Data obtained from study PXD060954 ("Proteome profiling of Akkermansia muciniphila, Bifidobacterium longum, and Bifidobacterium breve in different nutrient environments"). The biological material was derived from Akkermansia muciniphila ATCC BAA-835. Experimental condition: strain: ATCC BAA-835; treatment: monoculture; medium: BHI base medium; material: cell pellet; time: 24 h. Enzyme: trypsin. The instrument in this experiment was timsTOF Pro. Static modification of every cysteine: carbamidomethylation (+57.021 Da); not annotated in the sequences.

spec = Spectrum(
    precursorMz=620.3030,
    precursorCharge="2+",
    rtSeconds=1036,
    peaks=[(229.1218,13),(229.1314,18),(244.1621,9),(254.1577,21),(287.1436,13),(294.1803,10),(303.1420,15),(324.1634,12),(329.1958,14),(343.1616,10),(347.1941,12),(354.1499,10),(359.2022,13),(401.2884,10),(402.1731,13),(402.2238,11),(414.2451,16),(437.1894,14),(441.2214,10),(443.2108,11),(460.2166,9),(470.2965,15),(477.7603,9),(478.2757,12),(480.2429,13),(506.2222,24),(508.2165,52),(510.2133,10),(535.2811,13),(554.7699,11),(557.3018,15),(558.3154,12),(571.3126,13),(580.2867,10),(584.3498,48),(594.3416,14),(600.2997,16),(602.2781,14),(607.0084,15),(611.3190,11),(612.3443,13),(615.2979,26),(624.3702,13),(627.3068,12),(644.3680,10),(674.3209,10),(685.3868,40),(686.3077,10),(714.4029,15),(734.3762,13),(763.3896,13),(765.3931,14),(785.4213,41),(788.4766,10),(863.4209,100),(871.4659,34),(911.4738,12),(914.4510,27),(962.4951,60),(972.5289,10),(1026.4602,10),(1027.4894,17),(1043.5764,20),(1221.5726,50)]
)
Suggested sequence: NVYELLSDMR (uncertain, 40%) / NVYEILADM[Oxidation]R (outside chance, 20%)
Different peptides fit this precursor.
Fragment annotation for the first candidate: [(506.22, "b4"), (508.22, "y4"), (554.77, "y9-NH3²⁺"), (602.28, "b5-NH3"), (734.38, "y6"), (863.42, "y7")]